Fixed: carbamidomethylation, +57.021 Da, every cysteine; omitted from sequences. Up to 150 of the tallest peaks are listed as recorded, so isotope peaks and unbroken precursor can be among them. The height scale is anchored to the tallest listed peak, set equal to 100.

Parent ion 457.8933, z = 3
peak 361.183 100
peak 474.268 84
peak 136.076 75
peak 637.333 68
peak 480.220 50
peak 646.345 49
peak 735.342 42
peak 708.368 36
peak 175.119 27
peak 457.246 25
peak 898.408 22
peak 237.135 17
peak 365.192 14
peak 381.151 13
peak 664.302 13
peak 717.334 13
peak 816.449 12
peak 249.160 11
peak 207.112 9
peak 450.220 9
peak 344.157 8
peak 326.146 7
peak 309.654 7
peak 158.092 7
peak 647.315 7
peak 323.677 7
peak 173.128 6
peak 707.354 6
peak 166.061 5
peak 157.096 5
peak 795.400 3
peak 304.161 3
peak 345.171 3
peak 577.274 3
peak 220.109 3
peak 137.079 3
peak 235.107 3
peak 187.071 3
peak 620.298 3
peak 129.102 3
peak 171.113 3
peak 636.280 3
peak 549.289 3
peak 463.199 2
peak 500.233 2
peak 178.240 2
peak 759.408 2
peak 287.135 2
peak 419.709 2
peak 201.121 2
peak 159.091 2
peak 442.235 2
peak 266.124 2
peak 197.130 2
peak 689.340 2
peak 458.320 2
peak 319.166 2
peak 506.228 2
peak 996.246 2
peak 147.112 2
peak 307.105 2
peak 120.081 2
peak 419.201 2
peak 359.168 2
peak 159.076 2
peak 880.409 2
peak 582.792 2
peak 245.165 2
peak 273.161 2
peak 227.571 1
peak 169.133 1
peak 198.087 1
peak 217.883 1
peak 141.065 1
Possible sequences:
1) VHQDPSAYLGER (prob. 0.99)
Mods: none | Elemental formula: C59H90N18O20 | Calculated monoisotopic mass: 1370.6579 Da | Mass error: +0.1 ppm | Intensity explained: 75% | Bonds covered: 10 of 11 | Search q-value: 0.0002 | From protein: CCR4-NOT transcription complex subunit 1 (LOC113504324, A0A7E5WNX7) | Protein's organism: Trichoplusia ni
Ions assigned:
175.12  y1+
304.16  y2+
361.18  y3+
474.27  y4+
637.33  y5+
319.17  y5++
708.37  y6+
795.40  y7+
237.14  b2+
365.19  b3+
480.22  b4+
577.27  b5+
664.30  b6+
735.34  b7+
898.41  b8+
158.09  y1-NH3+
287.14  y2-NH3+
344.16  y3-NH3+
620.30  y5-NH3+
463.20  b4-NH3+
717.33  b7-H2O+
359.17  b7-H2O++
141.07  int(SA-H2O)
159.08  int(SA)
171.11  int(LG)
187.07  int(GE)
207.11  int(AY-CO)
235.11  int(AY)
266.12  int(HQ)
381.15  int(HQD)
136.08  imm Y
137.08  imm Y isotope

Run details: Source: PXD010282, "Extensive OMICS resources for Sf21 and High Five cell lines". Species in the dataset: Spodoptera frugiperda and Trichoplusia ni. Experimental condition: strain: High Five; material: cells; extract: tryptic peptides, high pH reversed-phase prefractionated; method: MaxQuant Andromeda peak list, HCD FTMS. Protein digestion was performed with trypsin. The software merged each recognised isotope cluster into one peak at charge 1.